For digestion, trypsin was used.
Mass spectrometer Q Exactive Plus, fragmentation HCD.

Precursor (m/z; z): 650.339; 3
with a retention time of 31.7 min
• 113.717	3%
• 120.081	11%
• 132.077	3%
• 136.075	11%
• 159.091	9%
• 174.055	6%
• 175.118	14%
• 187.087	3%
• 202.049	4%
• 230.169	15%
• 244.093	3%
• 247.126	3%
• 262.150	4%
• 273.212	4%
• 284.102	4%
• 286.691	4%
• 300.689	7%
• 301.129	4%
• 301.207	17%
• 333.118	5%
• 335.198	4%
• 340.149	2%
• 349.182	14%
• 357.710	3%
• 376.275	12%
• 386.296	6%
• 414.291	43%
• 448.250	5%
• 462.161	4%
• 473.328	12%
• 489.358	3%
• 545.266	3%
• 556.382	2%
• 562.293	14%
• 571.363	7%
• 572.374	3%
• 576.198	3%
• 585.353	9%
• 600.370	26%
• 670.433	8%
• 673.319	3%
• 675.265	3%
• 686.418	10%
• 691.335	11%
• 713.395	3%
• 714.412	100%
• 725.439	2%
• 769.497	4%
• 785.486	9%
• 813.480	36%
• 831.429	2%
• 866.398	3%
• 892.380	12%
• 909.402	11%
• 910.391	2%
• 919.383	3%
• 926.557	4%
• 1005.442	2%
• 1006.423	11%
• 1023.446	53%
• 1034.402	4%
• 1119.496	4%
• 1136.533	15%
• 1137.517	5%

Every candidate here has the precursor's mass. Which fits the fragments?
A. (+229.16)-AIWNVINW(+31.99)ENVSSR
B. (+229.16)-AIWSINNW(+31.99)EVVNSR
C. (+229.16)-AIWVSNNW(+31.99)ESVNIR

A - (+229.16)-AIWNVINW(+31.99)ENVSSR. Tally of matched b and y ions: 15 for A, 5 for B and 4 for C.

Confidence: 90%
Identified fragments: {"159.091": "immonium W", "175.118": "y1+", "230.169": "whole tag", "244.093": "EN internal", "262.150": "y2+", "273.212": "a1+", "301.129": "WN internal", "301.207": "b1+", "333.118": "NW(+31.99) internal", "349.182": "y3+", "386.296": "a2+", "414.291": "b2+", "448.250": "y4+", "462.161": "NW(+31.99)E internal", "545.266": "y5-NH3+", "562.293": "y5+", "572.374": "a3+", "600.370": "b3+", "673.319": "y6-H2O+", "686.418": "a4+", "691.335": "y6+", "714.412": "b4+", "785.486": "a5+", "813.480": "b5+", "892.380": "y7-NH3+", "909.402": "y7+", "926.557": "b6+", "1005.442": "y8-H2O+", "1006.423": "y8-NH3+", "1023.446": "y8+", "1119.496": "y9-NH3+", "1136.533": "y9+"}